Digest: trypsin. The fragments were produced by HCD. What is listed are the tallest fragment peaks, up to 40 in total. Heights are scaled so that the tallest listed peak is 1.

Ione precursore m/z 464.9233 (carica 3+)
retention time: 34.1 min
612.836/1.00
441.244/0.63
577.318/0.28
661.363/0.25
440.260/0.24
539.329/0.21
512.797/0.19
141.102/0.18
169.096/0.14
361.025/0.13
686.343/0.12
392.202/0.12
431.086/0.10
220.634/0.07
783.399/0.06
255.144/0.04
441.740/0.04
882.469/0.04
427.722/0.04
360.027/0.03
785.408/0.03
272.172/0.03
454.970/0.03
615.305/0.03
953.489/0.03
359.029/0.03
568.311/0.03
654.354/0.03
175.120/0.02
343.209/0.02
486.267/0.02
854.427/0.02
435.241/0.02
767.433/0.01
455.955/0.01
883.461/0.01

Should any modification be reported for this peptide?
The answer is no.

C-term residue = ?
It is arginine (R).

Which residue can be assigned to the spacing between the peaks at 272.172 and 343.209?
The step is 71.037; alanine (A) has residue mass 71.037 and matches it.

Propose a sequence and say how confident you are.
{"APAETRLDVPAPR": "99%"}

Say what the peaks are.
{"141.102": "a2", "169.096": "b2", "175.120": "y1", "220.634": "y4++", "255.144": "y2-NH3", "272.172": "y2", "343.209": "y3", "427.722": "b8++", "440.260": "y4", "441.244": "y12+++", "486.267": "internal-TRLD", "512.797": "y9++", "539.329": "y5", "568.311": "y10-H2O++", "577.318": "y10++", "612.836": "y11++", "654.354": "y6", "661.363": "y12++", "767.433": "y7", "854.427": "b8"}